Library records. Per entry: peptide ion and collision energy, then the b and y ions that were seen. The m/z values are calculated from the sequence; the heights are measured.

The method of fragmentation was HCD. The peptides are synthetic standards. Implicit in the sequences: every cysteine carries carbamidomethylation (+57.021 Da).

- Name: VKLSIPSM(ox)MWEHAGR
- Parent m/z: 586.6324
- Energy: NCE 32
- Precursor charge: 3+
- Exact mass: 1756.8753
175.119|4 = y1+,220.622|3 = y4++,
228.171|15 = b2+,232.140|6 = y2+,
271.189|1 = b5++,303.178|8 = y3+,
341.255|10 = b3+,378.183|1 = y6++,
428.287|1 = b4+,436.749|1 = b8++,
440.236|15 = y4+,443.703|1 = y7++,
517.221|6 = y8++,541.371|4 = b5+,
560.737|7 = y9++,569.279|17 = y5+,
609.263|100 = y10++,665.805|10 = y11++,
709.321|6 = y12++,755.358|15 = y6+,
765.863|9 = y13++,829.911|1 = y14++,
872.491|1 = b8+,886.399|11 = y7+,
1003.531|1 = b9+,1033.434|2 = y8+,
1120.466|5 = y9+,1217.519|18 = y10+

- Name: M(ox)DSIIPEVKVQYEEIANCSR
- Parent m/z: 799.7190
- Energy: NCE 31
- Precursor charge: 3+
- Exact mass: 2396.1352
175.119|5 = y1+,262.151|2 = y2+,
263.070|49 = b2+,350.102|30 = b3+,
422.182|3 = y3+,463.186|24 = b4+,
536.225|7 = y4+,576.270|9 = b5+,
607.262|21 = y5+,720.346|11 = y6+,
748.862|15 = y12++,798.396|15 = y13++,
849.388|12 = y7+,862.917|3 = y14++,
895.948|2 = b15++,911.444|100 = y15++,
967.986|24 = y16++,978.431|14 = y8+,
1024.528|5 = y17++,1068.044|6 = y18++,
1141.494|21 = y9+,1269.553|23 = y10+,
1368.621|22 = y11+,1496.716|7 = y12+

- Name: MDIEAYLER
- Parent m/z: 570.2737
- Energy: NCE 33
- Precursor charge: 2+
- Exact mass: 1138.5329
175.119|19 = y1+,247.075|79 = b2+,
290.658|1 = y4++,304.162|8 = y2+,
360.159|14 = b3+,417.246|14 = y3+,
447.240|2 = y7++,489.201|3 = b4+,
560.238|1 = b5+,580.309|38 = y4+,
651.346|93 = y5+,780.389|100 = y6+,
893.473|53 = y7+,1008.500|50 = y8+

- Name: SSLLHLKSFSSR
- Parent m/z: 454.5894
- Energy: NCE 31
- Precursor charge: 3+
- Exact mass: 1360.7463
175.071|27 = b2+,175.119|27 = y1+,
262.151|5 = y2+,288.155|7 = b3+,
349.183|20 = y3+,356.193|3 = y6++,
412.735|11 = y7++,481.264|100 = y8++,
496.251|17 = y4+,537.806|67 = y9++,
583.283|49 = y5+,594.348|79 = y10++,
637.864|51 = y11++,711.378|34 = y6+,
824.462|36 = y7+,961.521|9 = y8+

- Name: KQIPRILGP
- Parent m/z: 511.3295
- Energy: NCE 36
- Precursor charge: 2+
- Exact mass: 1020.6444
116.071|13 = y1+,173.092|19 = y2+,
257.161|7 = b2+,370.245|7 = b3+,
555.361|8 = y5+,652.414|100 = y6+,
765.498|67 = y7+,893.557|57 = y8+

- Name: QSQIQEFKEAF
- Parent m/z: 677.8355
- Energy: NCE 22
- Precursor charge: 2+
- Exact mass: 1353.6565
166.086|58 = y1+,216.098|21 = b2+,
237.123|32 = y2+,344.156|26 = b3+,
366.166|10 = y3+,449.719|3 = y7++,
457.241|27 = b4+,494.261|36 = y4+,
495.256|8 = b8++,506.261|4 = y8++,
559.777|43 = b9++,570.290|9 = y9++,
585.299|13 = b5+,595.296|100 = b10++,
613.806|3 = y10++,641.329|36 = y5+,
714.342|12 = b6+,770.372|39 = y6+,
861.410|14 = b7+,898.430|46 = y7+,
989.505|5 = b8+,1011.515|21 = y8+,
1118.548|7 = b9+,1139.573|11 = y9+,
1189.585|6 = b10+,1226.605|5 = y10+

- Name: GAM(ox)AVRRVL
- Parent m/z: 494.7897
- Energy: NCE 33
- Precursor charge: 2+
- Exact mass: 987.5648
129.066|100 = b2+,132.102|67 = y1+,
231.170|24 = y2+,272.190|10 = y4++,
276.101|77 = b3+,321.724|30 = y5++,
347.138|48 = b4+,357.243|73 = y6++,
379.708|97 = b7++,387.271|60 = y3+,
429.242|39 = b8++,543.373|16 = y4+,
602.308|20 = b6+

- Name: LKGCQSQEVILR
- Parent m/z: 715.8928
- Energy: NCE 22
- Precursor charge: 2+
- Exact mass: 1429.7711
175.119|15 = y1+,242.186|55 = b2+,
288.203|12 = y2+,299.208|3 = b3+,
401.287|13 = y3+,459.238|7 = b4+,
500.355|15 = y4+,587.297|6 = b5+,
595.303|5 = y10++,629.398|9 = y5+,
659.351|47 = y11++,674.329|4 = b6+,
757.457|5 = y6+,802.388|4 = b7+,
844.489|22 = y7+,931.430|6 = b8+,
972.547|16 = y8+,1030.499|11 = b9+,
1132.578|10 = y9+,1143.583|9 = b10+,
1189.599|100 = y10+,1256.667|9 = b11+

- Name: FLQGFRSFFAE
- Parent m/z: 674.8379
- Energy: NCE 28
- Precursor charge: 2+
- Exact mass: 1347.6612
148.060|57 = y1+,219.098|78 = y2+,
261.160|66 = b2+,366.166|17 = y3+,
389.218|24 = b3+,418.724|1 = b7++,
446.240|5 = b4+,492.259|9 = b8++,
513.234|2 = y4+,544.762|32 = y9++,
565.793|11 = b9++,593.308|3 = b5+,
600.266|1 = y5+,601.304|15 = y10++,
601.311|15 = b10++,749.409|9 = b6+,
756.367|14 = y6+,836.441|6 = b7+,
903.436|13 = y7+,960.457|100 = y8+,
983.510|37 = b8+,1088.516|96 = y9+,
1130.578|44 = b9+,1201.600|24 = y10+,
1201.615|24 = b10+